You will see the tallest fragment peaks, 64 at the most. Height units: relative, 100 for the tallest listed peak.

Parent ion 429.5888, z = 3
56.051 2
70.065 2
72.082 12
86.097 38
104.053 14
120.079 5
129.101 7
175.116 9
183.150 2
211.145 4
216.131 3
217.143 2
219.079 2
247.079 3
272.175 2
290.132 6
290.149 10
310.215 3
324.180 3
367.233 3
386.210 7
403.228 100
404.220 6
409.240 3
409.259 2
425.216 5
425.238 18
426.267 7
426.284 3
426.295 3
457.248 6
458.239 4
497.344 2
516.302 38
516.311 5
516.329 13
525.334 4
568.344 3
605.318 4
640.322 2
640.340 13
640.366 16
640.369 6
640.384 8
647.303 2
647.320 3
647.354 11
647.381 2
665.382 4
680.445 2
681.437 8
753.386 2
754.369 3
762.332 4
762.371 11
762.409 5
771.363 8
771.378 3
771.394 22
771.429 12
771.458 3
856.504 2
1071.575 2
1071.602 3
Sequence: no confident match

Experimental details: Digestion of the proteins employed trypsin. These spectra were measured on TripleTOF 5600.